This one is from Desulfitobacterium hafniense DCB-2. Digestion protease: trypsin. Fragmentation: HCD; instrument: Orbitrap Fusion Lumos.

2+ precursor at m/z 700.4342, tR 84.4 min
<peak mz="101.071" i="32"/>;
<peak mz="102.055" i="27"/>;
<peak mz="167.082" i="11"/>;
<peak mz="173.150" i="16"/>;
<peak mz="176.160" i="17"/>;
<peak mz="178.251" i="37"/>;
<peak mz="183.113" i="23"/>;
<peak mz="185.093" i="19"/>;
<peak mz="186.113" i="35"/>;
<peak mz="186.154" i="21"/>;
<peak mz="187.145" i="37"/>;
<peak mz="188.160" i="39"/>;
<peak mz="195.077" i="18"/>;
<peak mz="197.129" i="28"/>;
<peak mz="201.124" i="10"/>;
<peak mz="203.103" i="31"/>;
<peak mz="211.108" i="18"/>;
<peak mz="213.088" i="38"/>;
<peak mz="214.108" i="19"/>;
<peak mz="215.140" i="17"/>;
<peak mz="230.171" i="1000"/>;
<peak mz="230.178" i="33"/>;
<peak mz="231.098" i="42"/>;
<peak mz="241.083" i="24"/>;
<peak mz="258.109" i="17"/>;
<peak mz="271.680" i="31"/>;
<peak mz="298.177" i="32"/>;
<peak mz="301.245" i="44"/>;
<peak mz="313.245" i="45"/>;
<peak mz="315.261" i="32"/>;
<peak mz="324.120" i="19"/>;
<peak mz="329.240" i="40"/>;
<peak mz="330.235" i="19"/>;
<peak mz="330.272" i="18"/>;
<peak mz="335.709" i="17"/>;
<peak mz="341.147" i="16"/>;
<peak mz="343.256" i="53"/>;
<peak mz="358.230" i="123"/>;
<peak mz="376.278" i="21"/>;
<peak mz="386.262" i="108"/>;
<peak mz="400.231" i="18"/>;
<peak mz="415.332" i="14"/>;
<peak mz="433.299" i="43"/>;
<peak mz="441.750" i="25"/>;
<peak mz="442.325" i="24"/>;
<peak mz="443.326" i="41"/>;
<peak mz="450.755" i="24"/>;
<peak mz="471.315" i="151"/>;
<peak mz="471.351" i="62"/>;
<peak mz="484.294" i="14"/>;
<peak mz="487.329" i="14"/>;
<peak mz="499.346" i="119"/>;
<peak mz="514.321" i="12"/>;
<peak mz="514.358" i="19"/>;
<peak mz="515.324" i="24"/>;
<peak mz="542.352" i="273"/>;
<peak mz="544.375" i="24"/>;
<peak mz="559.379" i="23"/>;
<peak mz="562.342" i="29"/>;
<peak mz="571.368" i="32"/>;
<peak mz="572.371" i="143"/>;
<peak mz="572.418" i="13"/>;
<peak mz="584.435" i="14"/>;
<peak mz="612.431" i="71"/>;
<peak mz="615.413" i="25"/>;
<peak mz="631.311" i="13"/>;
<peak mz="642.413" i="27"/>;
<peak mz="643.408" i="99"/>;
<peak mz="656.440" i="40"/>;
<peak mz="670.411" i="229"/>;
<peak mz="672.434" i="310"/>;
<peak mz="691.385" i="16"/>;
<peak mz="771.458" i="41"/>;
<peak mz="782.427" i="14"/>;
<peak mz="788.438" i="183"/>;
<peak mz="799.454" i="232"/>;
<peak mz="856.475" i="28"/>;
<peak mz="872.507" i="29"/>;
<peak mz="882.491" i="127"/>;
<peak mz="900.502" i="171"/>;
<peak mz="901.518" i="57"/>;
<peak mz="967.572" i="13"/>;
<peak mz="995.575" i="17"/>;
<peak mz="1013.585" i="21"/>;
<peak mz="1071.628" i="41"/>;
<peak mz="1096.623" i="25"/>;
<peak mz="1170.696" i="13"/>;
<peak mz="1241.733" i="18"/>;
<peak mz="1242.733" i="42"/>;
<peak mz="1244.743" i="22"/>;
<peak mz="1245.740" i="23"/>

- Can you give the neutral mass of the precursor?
  In daltons, 1398.854, from (m/z − 1.00728) × 2.

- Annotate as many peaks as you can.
  376.278 = y1, 433.299 = y2, 562.342 = y3, 691.385 = y4, 788.438 = y5, 901.518 = y6, 1071.628 = y8, 329.240 = b1, 386.262 = b2, 499.346 = b3, 612.431 = b4, 967.572 = b7, 301.245 = a1, 471.351 = a3, 584.435 = a4, 102.055 = immonium E, 230.171 = cleaved tag

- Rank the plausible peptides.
  (+229.16)-VGILPEEGK(+229.16)
Certainty: confident, 99%